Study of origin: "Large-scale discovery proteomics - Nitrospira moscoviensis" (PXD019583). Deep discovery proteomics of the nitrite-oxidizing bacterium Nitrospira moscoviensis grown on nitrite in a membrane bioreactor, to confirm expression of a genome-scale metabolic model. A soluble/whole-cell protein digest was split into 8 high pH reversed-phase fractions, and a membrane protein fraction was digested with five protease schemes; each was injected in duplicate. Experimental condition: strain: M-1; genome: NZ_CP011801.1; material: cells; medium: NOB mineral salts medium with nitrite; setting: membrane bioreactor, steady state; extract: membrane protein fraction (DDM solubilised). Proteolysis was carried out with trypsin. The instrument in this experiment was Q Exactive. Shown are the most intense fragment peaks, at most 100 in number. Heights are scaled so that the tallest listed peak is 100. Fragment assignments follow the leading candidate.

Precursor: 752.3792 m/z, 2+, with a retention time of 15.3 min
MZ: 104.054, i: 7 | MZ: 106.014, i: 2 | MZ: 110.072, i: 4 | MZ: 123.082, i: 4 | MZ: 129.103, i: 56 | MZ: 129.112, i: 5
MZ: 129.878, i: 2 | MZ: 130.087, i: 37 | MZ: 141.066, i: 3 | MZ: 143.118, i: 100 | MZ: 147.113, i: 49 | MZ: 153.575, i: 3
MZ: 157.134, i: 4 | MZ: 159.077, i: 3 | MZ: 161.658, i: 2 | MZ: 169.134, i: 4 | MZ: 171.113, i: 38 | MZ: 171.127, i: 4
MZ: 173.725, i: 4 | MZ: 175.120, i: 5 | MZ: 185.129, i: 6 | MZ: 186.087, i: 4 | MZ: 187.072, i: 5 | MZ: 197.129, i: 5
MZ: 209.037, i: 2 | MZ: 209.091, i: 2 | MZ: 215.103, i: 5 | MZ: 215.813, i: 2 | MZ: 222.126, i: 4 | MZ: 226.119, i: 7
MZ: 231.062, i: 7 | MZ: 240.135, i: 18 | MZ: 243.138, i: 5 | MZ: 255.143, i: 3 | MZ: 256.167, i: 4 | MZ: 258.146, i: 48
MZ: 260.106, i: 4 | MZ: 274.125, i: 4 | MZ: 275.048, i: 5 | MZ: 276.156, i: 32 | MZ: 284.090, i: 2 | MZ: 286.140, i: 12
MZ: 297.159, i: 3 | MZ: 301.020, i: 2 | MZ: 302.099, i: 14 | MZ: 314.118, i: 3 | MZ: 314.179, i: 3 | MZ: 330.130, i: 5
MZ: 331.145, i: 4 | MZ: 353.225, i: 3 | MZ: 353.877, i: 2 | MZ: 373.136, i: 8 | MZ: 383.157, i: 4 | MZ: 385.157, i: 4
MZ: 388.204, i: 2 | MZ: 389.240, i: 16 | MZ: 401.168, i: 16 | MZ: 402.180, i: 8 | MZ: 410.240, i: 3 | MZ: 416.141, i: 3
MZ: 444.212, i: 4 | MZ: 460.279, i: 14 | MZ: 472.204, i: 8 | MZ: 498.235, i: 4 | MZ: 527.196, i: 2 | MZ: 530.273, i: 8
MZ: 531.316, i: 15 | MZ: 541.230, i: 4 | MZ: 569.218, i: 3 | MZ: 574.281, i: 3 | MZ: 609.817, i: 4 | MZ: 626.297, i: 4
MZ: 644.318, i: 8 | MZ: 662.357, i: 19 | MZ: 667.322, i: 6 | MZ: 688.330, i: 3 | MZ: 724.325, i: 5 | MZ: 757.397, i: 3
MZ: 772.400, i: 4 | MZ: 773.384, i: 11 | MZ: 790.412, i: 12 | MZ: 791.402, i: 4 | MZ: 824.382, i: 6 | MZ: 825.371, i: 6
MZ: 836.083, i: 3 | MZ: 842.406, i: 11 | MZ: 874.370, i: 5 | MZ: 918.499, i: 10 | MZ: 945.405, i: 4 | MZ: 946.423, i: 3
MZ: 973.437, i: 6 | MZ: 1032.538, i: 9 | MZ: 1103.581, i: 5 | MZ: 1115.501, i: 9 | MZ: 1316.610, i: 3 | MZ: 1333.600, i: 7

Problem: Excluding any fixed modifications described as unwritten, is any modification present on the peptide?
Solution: The answer is no.

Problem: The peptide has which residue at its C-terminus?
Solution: K = lysine.

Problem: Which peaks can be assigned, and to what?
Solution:
mz,ion
147.113,y1 +K
276.156,y2 +E
389.240,y3 +L
460.279,y4 +A
531.316,y5 +A
662.357,y6 +M
790.412,y7 +Q
918.499,y8 +K
1032.538,y9 +N
1103.581,y10 +A
609.817,y11^2+ +D
667.322,y12^2+ +D
171.113,b2 +AV
286.140,b3 +D
401.168,b4 +D
472.204,b5 +A
842.406,b8 +NKQ
973.437,b9 +M
1115.501,b11 +AA
129.103,y1-18
130.087,y1-17
772.400,y7-18
773.384,y7-17
1316.610,y12-17
383.157,b4-18
569.218,b6-17
824.382,b8-18
825.371,b8-17
143.118,a2
258.146,a3
444.212,a5
157.134,int(AL-28)
159.077,int(DA-28)
185.129,int(AL)
186.087,int(AN)
187.072,int(DA)
215.103,int(VD)
231.062,int(DD)
256.167,int(AAL)
260.106,int(QM)
302.099,int(DDA)
330.130,int(VDD)
331.145,int(QMA)
388.204,int(KQM)
402.180,int(QMAA)
416.141,int(DDAN)
104.054,imm. M

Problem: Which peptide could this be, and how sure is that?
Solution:
* AVDDANKQMAALEK [99%]

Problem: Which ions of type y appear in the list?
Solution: y1, y2, y3, y4, y5, y6, y7, y8, y9, y10, y11 and y12.

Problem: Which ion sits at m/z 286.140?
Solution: m/z 286.140 corresponds to b3, i.e. the first 3 residues (AVD), charge 1+.

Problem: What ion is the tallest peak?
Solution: The ion a2 gives the peak at m/z 143.118; it corresponds to the first 2 residues (AV), charge 1+, minus CO.

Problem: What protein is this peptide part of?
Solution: OmpA-like domain-containing protein (NITMOv2_2507, A0A0K2GD97), residues 151 to 164.